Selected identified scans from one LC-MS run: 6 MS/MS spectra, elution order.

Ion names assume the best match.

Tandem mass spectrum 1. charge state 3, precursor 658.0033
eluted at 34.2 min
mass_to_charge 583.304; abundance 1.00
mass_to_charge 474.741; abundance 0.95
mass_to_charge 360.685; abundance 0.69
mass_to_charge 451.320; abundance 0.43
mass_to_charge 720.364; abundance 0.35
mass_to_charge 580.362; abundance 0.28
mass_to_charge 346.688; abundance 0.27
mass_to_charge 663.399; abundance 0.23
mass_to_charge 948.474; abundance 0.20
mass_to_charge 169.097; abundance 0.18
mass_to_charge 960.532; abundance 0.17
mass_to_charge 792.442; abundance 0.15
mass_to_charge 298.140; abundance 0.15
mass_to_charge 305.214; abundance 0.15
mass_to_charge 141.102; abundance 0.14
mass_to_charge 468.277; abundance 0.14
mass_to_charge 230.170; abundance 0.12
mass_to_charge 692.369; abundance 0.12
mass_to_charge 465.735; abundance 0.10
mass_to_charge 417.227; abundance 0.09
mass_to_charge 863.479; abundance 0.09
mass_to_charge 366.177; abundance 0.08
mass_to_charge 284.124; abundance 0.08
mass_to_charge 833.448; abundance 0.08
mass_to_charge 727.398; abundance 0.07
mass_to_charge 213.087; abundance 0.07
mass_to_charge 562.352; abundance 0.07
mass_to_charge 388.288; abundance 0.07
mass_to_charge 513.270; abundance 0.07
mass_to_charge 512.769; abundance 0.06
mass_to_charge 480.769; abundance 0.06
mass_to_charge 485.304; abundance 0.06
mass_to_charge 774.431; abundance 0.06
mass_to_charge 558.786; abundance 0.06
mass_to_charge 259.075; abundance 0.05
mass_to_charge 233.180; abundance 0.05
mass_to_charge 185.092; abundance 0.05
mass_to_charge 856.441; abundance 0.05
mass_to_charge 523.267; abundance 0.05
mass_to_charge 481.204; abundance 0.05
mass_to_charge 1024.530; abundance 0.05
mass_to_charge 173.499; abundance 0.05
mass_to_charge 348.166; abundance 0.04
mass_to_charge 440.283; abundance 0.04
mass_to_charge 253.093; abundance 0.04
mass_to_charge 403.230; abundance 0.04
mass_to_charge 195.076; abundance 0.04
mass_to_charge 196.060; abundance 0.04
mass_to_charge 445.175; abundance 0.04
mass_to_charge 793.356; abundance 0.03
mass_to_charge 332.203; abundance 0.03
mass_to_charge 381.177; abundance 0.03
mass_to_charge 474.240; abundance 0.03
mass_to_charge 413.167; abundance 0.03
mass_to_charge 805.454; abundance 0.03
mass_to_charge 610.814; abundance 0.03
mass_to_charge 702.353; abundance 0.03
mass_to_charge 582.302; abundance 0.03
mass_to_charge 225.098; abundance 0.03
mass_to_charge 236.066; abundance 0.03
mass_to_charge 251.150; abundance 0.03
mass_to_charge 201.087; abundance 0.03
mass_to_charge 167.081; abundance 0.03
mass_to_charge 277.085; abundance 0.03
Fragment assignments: y(1) = 451.32, y(2) = 580.36, y(3) = 727.40, y(4) = 856.44, y(6) = 1024.53, y(6)²⁺ = 512.77, b(1) = 468.28, b(2) = 583.30, b(3) = 720.36, b(3)²⁺ = 360.69, b(4) = 833.45, b(4)²⁺ = 417.23, b(5) = 948.47, b(5)²⁺ = 474.74, b(6)²⁺ = 523.27, b(7)²⁺ = 558.79, y(2)-H2O = 562.35, y(3)-CH4SO = 663.40, y(4)-CH4SO = 792.44, y(5)-CH4SO = 863.48, y(6)-CH4SO = 960.53, y(6)-CH4SO²⁺ = 480.77, b(3)-H2O = 702.35, b(5)-H2O²⁺ = 465.74, a(1) = 440.28, a(3) = 692.37, a(4) = 805.45, int(PA-CO) = 141.10, int(PA) = 169.10, int(DP-CO) = 185.09, int(AE) = 201.09, int(DP) = 213.09, int(DH-CO) = 225.10, int(HL) = 251.15, int(DH) = 253.09, int(EM(ox)-H2O) = 259.08, int(EM(ox)) = 277.09, int(DPA) = 284.12, int(PAE) = 298.14, int(DHL) = 366.18, int(DPAE) = 413.17, int(PAEM(ox)) = 445.18, int(DHLD) = 481.20, whole tag = 305.21, y(6)²⁺ 13C = 513.27
Top candidate: (tmtpro)-YDHLDPAEM(ox)EK(tmtpro) (almost certain)
Monoisotopic mass: 1970.9905 Da | Precursor mass error: -1.2 ppm | Protein's organism: Rattus norvegicus

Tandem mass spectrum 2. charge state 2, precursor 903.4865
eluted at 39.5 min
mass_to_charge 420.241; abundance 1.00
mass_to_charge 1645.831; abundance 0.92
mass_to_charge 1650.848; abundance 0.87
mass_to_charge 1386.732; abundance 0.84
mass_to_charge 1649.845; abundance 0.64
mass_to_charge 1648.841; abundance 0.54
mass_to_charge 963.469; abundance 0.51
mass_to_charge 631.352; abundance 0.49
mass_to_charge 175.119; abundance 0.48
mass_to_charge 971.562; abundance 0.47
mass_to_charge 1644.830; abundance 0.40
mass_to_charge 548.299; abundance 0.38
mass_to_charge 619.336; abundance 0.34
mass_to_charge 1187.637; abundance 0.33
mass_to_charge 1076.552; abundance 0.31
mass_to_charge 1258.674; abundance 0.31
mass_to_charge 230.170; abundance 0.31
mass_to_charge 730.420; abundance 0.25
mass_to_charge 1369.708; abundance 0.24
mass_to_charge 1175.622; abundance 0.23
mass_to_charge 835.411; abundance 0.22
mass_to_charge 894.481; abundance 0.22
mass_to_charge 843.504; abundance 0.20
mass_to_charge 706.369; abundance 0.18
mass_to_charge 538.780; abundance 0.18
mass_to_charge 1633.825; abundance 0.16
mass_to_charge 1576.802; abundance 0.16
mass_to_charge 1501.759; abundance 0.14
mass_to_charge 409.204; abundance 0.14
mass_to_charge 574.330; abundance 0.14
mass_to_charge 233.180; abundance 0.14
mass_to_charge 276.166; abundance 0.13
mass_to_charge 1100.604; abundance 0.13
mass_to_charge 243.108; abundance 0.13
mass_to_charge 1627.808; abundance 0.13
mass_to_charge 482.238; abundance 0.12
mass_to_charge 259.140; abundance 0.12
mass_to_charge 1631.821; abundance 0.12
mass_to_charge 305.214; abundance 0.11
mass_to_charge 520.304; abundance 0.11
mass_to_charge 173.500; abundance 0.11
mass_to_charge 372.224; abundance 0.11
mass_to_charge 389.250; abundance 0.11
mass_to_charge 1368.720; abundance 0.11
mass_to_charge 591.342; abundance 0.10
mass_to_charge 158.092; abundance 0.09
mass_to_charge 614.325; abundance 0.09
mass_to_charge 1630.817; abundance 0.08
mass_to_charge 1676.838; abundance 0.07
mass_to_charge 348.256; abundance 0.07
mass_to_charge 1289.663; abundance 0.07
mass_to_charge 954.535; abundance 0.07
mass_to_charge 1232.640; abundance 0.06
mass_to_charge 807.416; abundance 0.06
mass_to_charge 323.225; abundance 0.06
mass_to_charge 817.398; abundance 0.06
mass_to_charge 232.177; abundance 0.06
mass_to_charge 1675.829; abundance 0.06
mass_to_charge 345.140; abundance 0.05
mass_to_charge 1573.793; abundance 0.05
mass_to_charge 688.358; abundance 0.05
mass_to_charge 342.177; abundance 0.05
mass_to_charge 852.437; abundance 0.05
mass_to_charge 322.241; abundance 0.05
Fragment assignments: y(1) = 175.12, y(2) = 276.17, y(3) = 389.25, y(5) = 574.33, y(6) = 631.35, y(7) = 730.42, y(8) = 843.50, y(9) = 971.56, y(10) = 1100.60, y(11) = 1187.64, y(12) = 1258.67, y(13) = 1386.73, b(1) = 420.24, b(2) = 548.30, b(3) = 619.34, b(4) = 706.37, b(5) = 835.41, b(6) = 963.47, b(7) = 1076.55, b(8) = 1175.62, b(9) = 1232.64, b(10) = 1289.66, y(1)-NH3 = 158.09, y(2)-NH3 = 259.14, y(3)-NH3 = 372.22, y(6)-NH3 = 614.33, y(9)-NH3 = 954.54, y(13)-H2O = 1368.72, y(13)-NH3 = 1369.71, b(4)-H2O = 688.36, b(5)-H2O = 817.40, a(2) = 520.30, a(3) = 591.34, a(5) = 807.42, precursor-H2O²⁺ = 894.48, int(GGQ) = 243.11, int(VGGQ) = 342.18, int(SEQ) = 345.14, whole tag = 305.21
Top candidate: (tmtpro)-DQASEQLVGGQLTR (almost certain)
Monoisotopic mass: 1804.9604 Da | Precursor mass error: -1.1 ppm | Protein's organism: Rattus norvegicus

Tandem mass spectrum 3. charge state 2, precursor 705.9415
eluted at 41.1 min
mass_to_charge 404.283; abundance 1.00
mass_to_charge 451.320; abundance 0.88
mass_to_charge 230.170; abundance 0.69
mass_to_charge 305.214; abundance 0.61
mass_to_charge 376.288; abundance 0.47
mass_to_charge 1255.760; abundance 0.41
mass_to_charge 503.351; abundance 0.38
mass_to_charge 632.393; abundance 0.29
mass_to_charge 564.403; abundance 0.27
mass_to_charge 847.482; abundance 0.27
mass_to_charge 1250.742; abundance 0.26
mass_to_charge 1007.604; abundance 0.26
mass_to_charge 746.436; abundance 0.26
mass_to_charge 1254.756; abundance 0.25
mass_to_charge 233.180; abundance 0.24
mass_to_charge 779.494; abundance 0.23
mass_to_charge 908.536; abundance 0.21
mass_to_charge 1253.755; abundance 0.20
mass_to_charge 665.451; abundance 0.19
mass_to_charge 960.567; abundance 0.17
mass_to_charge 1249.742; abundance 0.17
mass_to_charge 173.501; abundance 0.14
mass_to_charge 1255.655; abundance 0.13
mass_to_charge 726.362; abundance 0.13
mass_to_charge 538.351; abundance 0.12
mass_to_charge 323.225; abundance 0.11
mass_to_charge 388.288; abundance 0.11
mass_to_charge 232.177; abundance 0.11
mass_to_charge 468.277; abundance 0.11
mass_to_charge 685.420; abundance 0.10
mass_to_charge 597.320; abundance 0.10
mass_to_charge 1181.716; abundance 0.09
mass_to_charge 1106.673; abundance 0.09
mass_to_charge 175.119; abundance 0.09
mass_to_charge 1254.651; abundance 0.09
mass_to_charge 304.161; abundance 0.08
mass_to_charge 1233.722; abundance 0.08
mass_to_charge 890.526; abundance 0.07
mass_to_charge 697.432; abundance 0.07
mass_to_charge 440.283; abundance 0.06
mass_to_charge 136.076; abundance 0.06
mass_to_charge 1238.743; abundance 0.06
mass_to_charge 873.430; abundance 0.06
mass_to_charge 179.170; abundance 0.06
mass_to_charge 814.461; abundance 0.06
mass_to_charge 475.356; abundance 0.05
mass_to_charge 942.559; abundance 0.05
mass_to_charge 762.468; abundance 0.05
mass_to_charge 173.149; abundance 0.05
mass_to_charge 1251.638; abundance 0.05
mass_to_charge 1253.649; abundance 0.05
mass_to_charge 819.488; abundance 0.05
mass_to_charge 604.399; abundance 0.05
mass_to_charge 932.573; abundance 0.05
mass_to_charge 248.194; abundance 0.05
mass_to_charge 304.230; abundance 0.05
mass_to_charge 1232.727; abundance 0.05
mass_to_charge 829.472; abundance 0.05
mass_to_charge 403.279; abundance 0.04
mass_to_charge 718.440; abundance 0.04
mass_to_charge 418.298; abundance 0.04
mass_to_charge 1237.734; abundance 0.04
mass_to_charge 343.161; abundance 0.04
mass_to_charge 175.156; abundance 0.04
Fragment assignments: y(1) = 451.32, y(2) = 564.40, y(3) = 665.45, y(4) = 779.49, y(5) = 908.54, y(6) = 1007.60, b(1) = 404.28, b(2) = 503.35, b(3) = 632.39, b(4) = 746.44, b(5) = 847.48, b(6) = 960.57, y(4)-NH3 = 762.47, y(5)-H2O = 890.53, b(5)-H2O = 829.47, b(6)-H2O = 942.56, a(1) = 376.29, a(2) = 475.36, a(3) = 604.40, a(4) = 718.44, a(5) = 819.49, a(6) = 932.57, precursor-NH3²⁺ = 697.43, int(VEN) = 343.16, whole tag = 305.21
Top candidate: (tmtpro)-VVENTLK(tmtpro) (almost certain)
Monoisotopic mass: 1409.8739 Da | Precursor mass error: -3.9 ppm

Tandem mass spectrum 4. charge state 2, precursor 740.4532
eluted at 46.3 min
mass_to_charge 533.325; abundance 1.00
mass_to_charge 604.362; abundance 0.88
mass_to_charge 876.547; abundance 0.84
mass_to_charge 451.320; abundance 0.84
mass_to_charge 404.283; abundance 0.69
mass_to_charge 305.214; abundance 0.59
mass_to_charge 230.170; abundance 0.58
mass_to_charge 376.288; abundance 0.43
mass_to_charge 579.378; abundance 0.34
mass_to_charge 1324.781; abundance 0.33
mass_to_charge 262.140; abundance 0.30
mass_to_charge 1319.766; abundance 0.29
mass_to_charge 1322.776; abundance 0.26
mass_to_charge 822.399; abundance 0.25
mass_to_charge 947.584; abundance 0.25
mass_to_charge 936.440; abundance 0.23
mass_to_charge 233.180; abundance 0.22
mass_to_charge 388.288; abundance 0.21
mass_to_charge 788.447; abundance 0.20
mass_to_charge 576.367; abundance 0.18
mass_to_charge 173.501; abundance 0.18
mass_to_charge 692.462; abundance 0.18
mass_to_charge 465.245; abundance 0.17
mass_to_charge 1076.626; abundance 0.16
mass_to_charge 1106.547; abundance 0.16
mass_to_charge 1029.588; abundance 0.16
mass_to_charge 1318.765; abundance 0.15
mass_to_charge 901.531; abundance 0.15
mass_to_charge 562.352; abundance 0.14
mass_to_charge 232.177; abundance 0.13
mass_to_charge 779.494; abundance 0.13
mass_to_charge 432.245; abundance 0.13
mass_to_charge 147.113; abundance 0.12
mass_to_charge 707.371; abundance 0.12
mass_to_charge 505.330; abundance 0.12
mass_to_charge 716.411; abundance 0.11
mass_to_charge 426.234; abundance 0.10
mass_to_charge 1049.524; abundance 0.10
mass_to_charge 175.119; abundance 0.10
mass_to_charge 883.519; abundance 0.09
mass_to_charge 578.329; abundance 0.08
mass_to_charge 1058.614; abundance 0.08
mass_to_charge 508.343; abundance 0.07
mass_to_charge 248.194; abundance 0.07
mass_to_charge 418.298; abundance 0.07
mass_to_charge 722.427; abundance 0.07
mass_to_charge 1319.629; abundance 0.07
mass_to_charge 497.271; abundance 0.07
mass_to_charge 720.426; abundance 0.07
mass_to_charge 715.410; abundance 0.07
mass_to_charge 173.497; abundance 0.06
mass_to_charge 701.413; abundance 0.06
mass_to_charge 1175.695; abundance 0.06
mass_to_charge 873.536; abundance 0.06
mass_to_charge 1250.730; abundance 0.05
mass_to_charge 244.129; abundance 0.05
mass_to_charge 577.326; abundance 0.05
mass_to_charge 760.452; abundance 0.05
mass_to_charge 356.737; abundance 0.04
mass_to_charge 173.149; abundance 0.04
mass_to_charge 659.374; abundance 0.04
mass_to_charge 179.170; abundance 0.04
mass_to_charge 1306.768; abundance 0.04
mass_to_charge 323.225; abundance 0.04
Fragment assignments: y(1) = 451.32, y(2) = 579.38, y(3) = 692.46, y(4) = 779.49, y(5) = 876.55, y(6) = 947.58, y(7) = 1076.63, b(1) = 404.28, b(2) = 533.33, b(3) = 604.36, b(4) = 701.41, b(5) = 788.45, b(6) = 901.53, b(7) = 1029.59, y(2)-NH3 = 562.35, y(7)-H2O = 1058.61, b(6)-H2O = 883.52, a(1) = 376.29, a(2) = 505.33, a(3) = 576.37, a(5) = 760.45, a(6) = 873.54, int(PSLQ) = 426.23, whole tag = 305.21
Top candidate: (tmtpro)-VEAPSLQK(tmtpro) (almost certain)
Monoisotopic mass: 1478.8954 Da | Precursor mass error: -2.4 ppm | Protein's organism: Rattus norvegicus

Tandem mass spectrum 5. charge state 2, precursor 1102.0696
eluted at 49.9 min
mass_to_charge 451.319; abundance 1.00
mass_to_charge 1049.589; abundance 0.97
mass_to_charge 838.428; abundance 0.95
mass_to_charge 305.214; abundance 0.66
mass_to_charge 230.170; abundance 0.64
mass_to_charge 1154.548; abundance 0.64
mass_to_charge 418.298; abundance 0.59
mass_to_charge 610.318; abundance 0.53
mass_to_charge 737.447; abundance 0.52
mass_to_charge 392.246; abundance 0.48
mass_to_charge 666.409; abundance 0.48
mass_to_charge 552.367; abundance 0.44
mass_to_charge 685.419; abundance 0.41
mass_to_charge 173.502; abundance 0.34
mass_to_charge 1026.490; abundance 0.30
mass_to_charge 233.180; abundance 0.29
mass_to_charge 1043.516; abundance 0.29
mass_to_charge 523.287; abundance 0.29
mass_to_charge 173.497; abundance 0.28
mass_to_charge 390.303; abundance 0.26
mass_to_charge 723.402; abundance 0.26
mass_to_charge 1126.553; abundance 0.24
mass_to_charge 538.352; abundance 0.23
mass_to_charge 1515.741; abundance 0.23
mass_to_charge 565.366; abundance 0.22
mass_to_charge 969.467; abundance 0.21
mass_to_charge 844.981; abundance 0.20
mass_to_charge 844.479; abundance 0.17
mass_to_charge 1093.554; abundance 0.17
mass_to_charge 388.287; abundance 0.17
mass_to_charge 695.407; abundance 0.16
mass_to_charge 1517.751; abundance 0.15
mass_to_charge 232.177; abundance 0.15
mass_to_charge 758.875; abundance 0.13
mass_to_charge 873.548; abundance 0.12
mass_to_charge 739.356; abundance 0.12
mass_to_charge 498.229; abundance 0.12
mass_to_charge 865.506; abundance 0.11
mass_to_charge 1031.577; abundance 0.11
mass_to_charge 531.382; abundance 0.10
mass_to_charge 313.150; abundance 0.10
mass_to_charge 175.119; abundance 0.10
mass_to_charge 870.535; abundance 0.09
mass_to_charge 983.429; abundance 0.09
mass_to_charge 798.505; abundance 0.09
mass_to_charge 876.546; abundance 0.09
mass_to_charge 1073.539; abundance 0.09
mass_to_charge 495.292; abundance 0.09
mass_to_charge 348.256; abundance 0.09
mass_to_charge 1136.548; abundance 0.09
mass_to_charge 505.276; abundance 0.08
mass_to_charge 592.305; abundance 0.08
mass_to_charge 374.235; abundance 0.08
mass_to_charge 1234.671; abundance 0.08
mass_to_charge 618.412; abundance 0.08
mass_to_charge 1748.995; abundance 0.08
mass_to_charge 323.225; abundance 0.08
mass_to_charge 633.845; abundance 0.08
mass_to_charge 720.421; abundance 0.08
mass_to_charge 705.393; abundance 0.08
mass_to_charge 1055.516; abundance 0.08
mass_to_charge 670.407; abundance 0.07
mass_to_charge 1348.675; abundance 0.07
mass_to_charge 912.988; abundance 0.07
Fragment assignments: y(1) = 451.32, y(2) = 552.37, y(3) = 666.41, y(4) = 737.45, y(5) = 865.51, y(7) = 1049.59, y(9) = 1234.67, b(1) = 392.25, b(2) = 523.29, b(3) = 610.32, b(4) = 723.40, b(5) = 838.43, b(6) = 969.47, b(7) = 1026.49, b(8) = 1154.55, y(4)-NH3 = 720.42, y(7)-H2O = 1031.58, y(10)-NH3 = 1348.68, b(2)-H2O = 505.28, b(3)-H2O = 592.31, b(4)-H2O = 705.39, b(8)-H2O = 1136.55, a(2) = 495.29, a(4) = 695.41, a(8) = 1126.55, precursor-NH3²⁺ = 1093.55, int(QPS) = 313.15, int(PSQAN) = 498.23, whole tag = 305.21
Top candidate: (tmtpro)-SMSLDMGQPSQANTK(tmtpro) (almost certain)
Monoisotopic mass: 2202.1270 Da | Precursor mass error: -1.1 ppm | Protein's organism: Rattus norvegicus

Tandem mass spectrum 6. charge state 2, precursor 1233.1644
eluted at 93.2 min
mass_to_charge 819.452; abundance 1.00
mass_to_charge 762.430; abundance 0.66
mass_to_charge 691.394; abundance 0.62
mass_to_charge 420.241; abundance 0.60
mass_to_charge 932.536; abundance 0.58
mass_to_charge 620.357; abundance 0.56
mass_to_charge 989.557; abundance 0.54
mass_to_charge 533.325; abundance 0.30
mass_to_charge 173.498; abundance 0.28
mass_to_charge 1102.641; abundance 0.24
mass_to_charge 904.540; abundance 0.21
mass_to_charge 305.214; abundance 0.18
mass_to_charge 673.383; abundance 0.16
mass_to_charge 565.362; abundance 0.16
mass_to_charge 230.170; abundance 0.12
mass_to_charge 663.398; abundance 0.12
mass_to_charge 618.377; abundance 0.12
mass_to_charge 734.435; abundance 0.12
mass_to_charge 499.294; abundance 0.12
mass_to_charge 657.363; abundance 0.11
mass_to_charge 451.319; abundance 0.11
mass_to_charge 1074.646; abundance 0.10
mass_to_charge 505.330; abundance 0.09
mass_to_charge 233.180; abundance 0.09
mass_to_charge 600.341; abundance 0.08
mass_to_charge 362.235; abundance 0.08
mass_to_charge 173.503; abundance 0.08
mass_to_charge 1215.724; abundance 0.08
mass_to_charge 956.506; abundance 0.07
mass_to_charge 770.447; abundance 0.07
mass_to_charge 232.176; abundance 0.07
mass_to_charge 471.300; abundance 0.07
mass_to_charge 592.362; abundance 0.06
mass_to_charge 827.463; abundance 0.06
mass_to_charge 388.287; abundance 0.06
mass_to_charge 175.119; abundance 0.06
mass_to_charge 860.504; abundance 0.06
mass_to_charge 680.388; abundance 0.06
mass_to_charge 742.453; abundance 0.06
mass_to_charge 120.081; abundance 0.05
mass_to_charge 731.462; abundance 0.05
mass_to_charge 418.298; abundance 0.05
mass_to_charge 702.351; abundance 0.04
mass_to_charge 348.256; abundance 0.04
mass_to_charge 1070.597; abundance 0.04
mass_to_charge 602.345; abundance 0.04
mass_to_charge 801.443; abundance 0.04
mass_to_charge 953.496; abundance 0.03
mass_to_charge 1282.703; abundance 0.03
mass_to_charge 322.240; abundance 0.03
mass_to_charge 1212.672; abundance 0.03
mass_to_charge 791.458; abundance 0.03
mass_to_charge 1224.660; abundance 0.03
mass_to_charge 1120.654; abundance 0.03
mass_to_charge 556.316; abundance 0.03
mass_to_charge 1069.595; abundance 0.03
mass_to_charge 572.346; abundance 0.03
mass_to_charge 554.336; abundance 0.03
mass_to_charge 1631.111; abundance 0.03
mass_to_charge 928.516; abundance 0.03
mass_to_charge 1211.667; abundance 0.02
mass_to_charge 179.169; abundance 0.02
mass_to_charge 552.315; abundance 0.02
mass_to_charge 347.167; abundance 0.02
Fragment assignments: y(1) = 451.32, y(2) = 565.36, y(3) = 680.39, b(1) = 362.24, b(2) = 499.29, b(3) = 600.34, b(4) = 657.36, b(5) = 770.45, b(6) = 827.46, b(7) = 956.51, b(8) = 1069.60, b(10) = 1211.67, b(11) = 1282.70, a(2) = 471.30, a(3) = 572.35, a(5) = 742.45, a(7) = 928.52, precursor-NH3²⁺ = 1224.66, imm F = 120.08, whole tag = 305.21, b(10) 13C = 1212.67
Top candidate: (tmtpro)-GHTGIGELAAALNEFDNK(tmtpro) (highly likely)
Monoisotopic mass: 2464.3207 Da | Precursor mass error: -2.6 ppm

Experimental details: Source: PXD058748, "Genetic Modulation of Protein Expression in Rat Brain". Species of origin: Rattus norvegicus. The sample: material: whole brain. Digestion protease: trypsin. How were the spectra acquired? On Orbitrap Fusion, using HCD.